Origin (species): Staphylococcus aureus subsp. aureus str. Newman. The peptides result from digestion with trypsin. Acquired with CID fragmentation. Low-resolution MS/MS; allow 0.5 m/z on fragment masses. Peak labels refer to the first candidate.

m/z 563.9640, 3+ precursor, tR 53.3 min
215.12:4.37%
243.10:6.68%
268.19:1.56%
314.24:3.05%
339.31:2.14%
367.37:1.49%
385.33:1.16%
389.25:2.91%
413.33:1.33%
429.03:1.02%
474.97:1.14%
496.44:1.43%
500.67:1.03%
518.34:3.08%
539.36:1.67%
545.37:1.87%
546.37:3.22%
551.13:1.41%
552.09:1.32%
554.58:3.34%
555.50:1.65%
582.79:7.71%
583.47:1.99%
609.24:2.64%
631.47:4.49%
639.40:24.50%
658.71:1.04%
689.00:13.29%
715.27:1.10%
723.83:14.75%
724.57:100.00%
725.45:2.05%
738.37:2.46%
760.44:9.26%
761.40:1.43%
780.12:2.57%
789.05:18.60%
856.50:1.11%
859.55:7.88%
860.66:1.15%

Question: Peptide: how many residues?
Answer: 15 residues in total.

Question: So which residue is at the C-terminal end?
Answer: Lysine (K)

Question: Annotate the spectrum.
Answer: {"582.79": "y10^2", "389.25": "y10^3", "639.40": "y11^2", "689.00": "y12^2", "724.57": "y13^2", "789.05": "y14^2", "243.10": "b2", "314.24": "b3", "859.55": "y7-18", "780.12": "y14-18^2", "215.12": "a2", "860.66": "y7-18 M+1"}

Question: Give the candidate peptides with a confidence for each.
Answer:
1) IEAVLSEAER[Label:13C(6)15N(4)]SPNEK[Label:13C(6)15N(2)] (confidence 99%)

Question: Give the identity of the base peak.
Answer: m/z 724.57 corresponds to y13^2, i.e. the last 13 residues (AVLSEAERSPNEK), charge 2+.

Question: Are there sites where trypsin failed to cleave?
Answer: Zero.

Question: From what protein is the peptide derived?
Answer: Transcription termination/antitermination protein NusA (nusA, A0A0H3K8E2), residues 158 to 172.

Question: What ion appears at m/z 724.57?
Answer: The signal at m/z 724.57 corresponds to y13^2, namely the last 13 residues (AVLSEAERSPNEK), charge 2+.